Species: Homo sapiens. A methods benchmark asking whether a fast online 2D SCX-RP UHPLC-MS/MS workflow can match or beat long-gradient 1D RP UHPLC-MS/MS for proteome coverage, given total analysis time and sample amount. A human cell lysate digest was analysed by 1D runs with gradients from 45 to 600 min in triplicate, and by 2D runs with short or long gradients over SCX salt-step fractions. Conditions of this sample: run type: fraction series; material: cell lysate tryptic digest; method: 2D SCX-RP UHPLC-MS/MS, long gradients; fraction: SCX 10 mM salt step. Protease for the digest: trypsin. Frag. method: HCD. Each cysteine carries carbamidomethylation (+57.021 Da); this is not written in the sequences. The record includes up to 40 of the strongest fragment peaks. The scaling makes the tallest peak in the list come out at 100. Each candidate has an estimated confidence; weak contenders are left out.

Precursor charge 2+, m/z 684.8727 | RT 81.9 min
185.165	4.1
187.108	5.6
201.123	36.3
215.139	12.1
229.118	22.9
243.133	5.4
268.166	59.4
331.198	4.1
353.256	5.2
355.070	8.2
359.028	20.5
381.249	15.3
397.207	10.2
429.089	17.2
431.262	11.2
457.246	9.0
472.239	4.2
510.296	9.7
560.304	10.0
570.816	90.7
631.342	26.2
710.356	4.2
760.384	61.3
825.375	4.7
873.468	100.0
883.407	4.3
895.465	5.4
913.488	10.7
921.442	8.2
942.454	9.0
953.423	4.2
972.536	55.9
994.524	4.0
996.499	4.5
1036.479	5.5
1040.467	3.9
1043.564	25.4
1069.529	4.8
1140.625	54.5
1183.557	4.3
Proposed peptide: VEPAVIEAQ[+0.9840]NAVK, 0.90 or VEPAVIEAQN[+0.9840]AVK, 0.05
The peaks do not settle the modification site.
PTMs: deamidation on Q9
Elemental formula: C60H101N15O21
Mass error: +0.9 ppm
Explained intensity: 80%
Bonds covered: 8 of 12
Protein: Cytoplasmic dynein 1 heavy chain 1 (DYNC1H1, Q14204)
Protein positions: 3285-3297
Organism: Homo sapiens
Precursor neutral mass: 1367.731 Da
Stretches of unproven order: V1-E2, N10-K13
Labelled peaks (best match):
431.26: y4
560.30: y5
631.34: y6
760.38: y7
873.47: y8
972.54: y9
1043.56: y10
1140.63: y11
570.82: y11 2+
229.12: b2
397.21: b4
201.12: a2
215.14: IE-CO internal
243.13: IE internal
268.17: PAV internal
381.25: PAVI internal
510.30: PAVIE internal